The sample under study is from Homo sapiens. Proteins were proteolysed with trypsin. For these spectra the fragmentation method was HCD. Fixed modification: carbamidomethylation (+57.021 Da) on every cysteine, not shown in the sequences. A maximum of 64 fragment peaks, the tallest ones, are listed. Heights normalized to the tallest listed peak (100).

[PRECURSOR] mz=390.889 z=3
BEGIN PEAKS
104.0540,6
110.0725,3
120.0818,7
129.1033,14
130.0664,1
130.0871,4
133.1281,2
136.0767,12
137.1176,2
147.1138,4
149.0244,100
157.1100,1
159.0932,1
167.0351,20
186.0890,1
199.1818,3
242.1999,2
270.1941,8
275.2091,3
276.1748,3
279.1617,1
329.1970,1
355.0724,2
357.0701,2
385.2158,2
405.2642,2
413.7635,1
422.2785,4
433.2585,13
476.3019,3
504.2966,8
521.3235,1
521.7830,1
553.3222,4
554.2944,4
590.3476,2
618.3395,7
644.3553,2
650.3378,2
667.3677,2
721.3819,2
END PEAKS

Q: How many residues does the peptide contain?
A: 9 residues in total.

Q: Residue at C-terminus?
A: That is lysine (K).

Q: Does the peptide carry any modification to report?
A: No, there is none to report.

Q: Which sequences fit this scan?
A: RIYANMFKK, probability 0.99

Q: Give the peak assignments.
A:
imm M: 104.0540
imm F: 120.0818
y1-H2O: 129.1033
y1-NH3: 130.0871
imm Y: 136.0767
y1: 147.1138
a2: 242.1999
b2: 270.1941
y2: 275.2091
p-NH3^3: 385.2158
a3: 405.2642
y3: 422.2785
b3: 433.2585
a4: 476.3019
b4: 504.2966
y4: 553.3222
a5: 590.3476
b5: 618.3395
y5-NH3: 650.3378
y5: 667.3677
y6-NH3: 721.3819

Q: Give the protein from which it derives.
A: Peptidyl-prolyl cis-trans isomerase FKBP5 (FKBP5, Q13451), residues 407 to 415.